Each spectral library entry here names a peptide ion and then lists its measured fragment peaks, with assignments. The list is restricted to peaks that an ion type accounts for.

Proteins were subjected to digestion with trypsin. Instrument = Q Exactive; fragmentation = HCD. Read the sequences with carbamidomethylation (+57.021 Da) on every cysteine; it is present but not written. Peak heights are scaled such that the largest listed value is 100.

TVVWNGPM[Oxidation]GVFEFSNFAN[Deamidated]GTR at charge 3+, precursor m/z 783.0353
#1 1446.6678:7 y13+
#2 1290.5758:34 y11+
#3 1273.5564:9 y11-NH3+
#4 1143.5074:22 y10+
#5 1126.4886:5 y10-NH3+
#6 1057.5145:7 b10+
#7 1040.4948:6 b10-NH3+
#8 1014.4633:39 y9+
#9 997.4407:7 y9-NH3+
#10 958.4454:6 b9+
#11 941.4227:8 b9-NH3+
#12 867.3951:53 y8+
#13 850.3669:5 y8-NH3+
#14 780.3635:33 y7+
#15 763.3370:5 y7-NH3+
#16 677.2990:5 internal PM[Oxidation]GVFE
#17 666.3203:28 y6+
#18 600.3146:4 b5+
#19 519.2519:60 y5+
#20 486.2704:6 b4+
#21 448.2147:60 y4+
#22 431.1880:7 y4-NH3+
#23 430.2087:14 y4-H2O+
#24 416.1588:5 internal NGPM[Oxidation]
#25 349.1500:6 internal FSN
#26 333.1877:100 y3+
#27 302.1165:9 internal GPM[Oxidation]
#28 301.1294:5 internal WN
#29 300.1914:24 b3+
#30 286.1547:9 internal VW
#31 277.1180:28 internal FE
#32 258.1596:5 internal VW-CO
#33 249.1231:19 internal FE-CO
#34 245.0953:6 internal PM[Oxidation]
#35 235.1078:5 internal FS
#36 202.0819:8 internal SN
#37 201.1232:76 b2+
#38 175.1188:17 y1+
#39 173.1284:74 a2+
Assignment confidence: 0.95

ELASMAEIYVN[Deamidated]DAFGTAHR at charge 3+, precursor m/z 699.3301
#1 1364.6595:8 y12+
#2 1251.5748:31 y11+
#3 1088.5101:45 y10+
#4 989.4424:100 y9+
#5 972.4218:9 y9-NH3+
#6 874.4152:27 y8+
#7 759.3885:39 y7+
#8 732.3198:5 b7+
#9 714.3112:5 b7-H2O+
#10 688.3514:19 y6+
#11 626.7921:6 y11++ 13C
#12 626.2906:5 y11++
#13 603.2803:5 b6+
#14 585.2697:8 b6-H2O+
#15 544.7592:8 y10++
#16 541.2837:31 y5+
#17 532.2437:5 b5+
#18 514.2325:10 b5-H2O+
#19 495.2246:11 y9++
#20 484.2618:5 y4+
#21 477.2341:5 internal AEIY
#22 419.1587:12 internal SMAE
#23 406.1966:6 internal EIY
#24 383.2145:7 y3+
#25 383.1919:23 b4-H2O+
#26 361.1535:5 internal ASMA
#27 332.1268:16 internal MAE
#28 314.1704:26 b3+
#29 312.1772:8 y2+
#30 302.0976:7 internal N[Deamidated]DA
#31 296.1600:11 b3-H2O+
#32 290.1163:12 internal ASM
#33 277.1541:11 internal IY
#34 272.1059:11 internal ASM-H2O
#35 263.1383:6 internal YV
#36 249.1593:13 internal IY-CO
#37 243.1335:30 b2+
#38 235.1437:20 internal YV-CO
#39 231.0608:7 internal N[Deamidated]D
#40 225.1231:13 b2-H2O+
#41 219.0794:9 internal SM
#42 215.1387:77 a2+
#43 203.0843:6 internal MA
#44 201.0867:23 internal AE
#45 191.0845:6 internal SM-CO
#46 175.1187:20 y1+
#47 175.0899:5 internal MA-CO
#48 159.0760:6 internal AS
Assignment confidence: 0.99